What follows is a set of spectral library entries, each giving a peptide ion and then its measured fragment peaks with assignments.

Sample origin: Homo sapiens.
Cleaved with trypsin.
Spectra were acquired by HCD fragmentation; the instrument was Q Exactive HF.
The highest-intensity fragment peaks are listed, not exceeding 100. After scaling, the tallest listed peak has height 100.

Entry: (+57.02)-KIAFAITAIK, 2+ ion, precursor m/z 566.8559
110.072; 12 | 120.081; 47 F immonium | 129.103; 39 y1-H2O |
130.087; 13 y1-NH3 | 136.076; 32 | 141.103; 58 |
143.119; 100 | 147.113; 43 y1 | 155.082; 8 |
155.118; 9 | 157.133; 11 | 158.093; 11 |
159.077; 16 | 159.092; 8 | 167.094; 14 |
169.097; 11 | 169.134; 13 | 171.113; 39 |
173.093; 11 | 173.129; 19 | 175.119; 45 |
177.103; 7 | 183.114; 11 | 183.150; 15 |
185.129; 12 | 185.165; 19 | 186.089; 12 |
186.124; 95 b1 | 187.146; 16 | 197.131; 14 |
199.146; 9 | 199.183; 12 | 200.142; 16 |
201.087; 9 | 201.124; 39 | 204.135; 8 |
207.114; 8 | 213.089; 8 | 226.118; 21 |
227.481; 43 | 229.121; 14 | 240.137; 11 |
242.190; 9 | 244.168; 16 | 254.153; 13 |
255.151; 7 | 258.147; 17 | 260.197; 26 y2 |
269.128; 11 | 271.213; 20 a2 | 272.166; 9 |
282.148; 7 | 282.183; 9 b2-NH3 | 286.142; 10 |
286.180; 7 | 287.140; 7 | 290.151; 16 int AFA |
299.210; 7 b2 | 300.156; 16 | 301.154; 11 |
331.235; 7 y3 | 332.198; 7 int IAF | 342.211; 9 b6-H2O²⁺ |
375.232; 7 | 393.238; 9 b7-NH3²⁺ | 399.151; 19 |
403.234; 10 int IAFA | 432.282; 11 y4 | 444.228; 12 |
446.267; 8 | 479.226; 7 | 504.284; 9 |
535.834; 7 | 543.204; 10 | 551.330; 30 |
557.306; 13 | 575.319; 13 | 616.402; 8 y6 |
658.340; 13 | 664.410; 14 | 667.340; 8 |
715.361; 14 | 747.427; 8 | 748.419; 11 |
760.426; 11 | 761.435; 15 | 763.480; 32 y7 |
770.421; 8 | 776.413; 7 | 802.391; 35 |
806.433; 8 | 832.478; 9 | 834.510; 61 y8 |
836.505; 9 | 860.498; 8 | 861.500; 17 |
901.463; 23 | 947.590; 23 y9 | 963.593; 15 |
986.492; 9
Estimated confidence: 85%